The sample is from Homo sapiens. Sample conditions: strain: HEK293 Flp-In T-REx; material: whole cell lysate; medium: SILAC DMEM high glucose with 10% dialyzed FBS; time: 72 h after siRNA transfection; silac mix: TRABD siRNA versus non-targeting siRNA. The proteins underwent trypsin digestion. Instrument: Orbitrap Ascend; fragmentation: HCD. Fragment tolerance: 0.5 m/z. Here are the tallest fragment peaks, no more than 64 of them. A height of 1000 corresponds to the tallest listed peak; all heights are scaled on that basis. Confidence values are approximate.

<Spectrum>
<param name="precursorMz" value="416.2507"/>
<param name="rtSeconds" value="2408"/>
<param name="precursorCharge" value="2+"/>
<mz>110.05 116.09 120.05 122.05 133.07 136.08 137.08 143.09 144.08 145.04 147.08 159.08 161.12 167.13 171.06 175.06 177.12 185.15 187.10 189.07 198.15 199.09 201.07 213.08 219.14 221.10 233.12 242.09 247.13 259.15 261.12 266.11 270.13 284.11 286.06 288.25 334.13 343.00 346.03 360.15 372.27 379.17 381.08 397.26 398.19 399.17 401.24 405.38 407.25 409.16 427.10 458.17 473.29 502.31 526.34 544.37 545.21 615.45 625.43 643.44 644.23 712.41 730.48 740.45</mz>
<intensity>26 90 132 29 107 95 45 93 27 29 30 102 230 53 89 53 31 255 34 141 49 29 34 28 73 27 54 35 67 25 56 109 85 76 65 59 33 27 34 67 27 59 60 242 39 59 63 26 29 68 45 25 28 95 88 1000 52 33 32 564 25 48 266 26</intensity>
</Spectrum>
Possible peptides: {"TSVFLVR(+10.01)": 0.99}
Mods: a heavy SILAC label on R7
Precursor error: -2.5 ppm
Matched intensity: 60%
Species: Homo sapiens
Observed mass: 830.487 Da
Peak identities:
120.05 → immonium F
161.12 → a(2)
167.13 → y(1)-H2O
171.06 → b(2)-H2O
185.15 → y(1)
189.07 → b(2)
266.11 → y(2)-H2O
270.13 → b(3)-H2O
288.25 → b(3)
397.26 → y(3)
398.19 → y(3) isotope
526.34 → y(4)-H2O
544.37 → y(4)
545.21 → y(4) isotope
625.43 → y(5)-H2O
643.44 → y(5)
730.48 → y(6)